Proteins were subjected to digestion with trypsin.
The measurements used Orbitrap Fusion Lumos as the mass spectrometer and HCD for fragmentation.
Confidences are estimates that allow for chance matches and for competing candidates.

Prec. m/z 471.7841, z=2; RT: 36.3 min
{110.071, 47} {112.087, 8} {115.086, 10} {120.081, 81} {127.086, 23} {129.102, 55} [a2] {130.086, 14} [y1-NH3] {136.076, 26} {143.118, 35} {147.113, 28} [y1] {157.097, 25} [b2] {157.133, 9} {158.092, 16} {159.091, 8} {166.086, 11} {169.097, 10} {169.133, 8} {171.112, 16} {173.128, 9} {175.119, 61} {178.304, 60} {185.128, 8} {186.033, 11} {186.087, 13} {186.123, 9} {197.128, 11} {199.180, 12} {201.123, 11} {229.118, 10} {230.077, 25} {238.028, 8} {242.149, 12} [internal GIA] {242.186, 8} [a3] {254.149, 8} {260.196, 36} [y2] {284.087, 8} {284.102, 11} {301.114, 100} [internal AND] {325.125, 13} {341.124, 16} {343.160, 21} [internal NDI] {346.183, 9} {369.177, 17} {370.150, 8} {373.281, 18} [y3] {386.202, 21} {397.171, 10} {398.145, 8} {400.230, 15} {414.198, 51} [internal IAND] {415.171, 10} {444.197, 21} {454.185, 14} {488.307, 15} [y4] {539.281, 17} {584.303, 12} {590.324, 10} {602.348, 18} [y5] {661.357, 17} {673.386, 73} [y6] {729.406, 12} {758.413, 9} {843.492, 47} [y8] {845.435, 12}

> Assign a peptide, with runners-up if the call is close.
VGIANDILK, 99%

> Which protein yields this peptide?
Rhodanese domain-containing protein (O3P69_019062, A0AAW0T782), residues 81 to 89.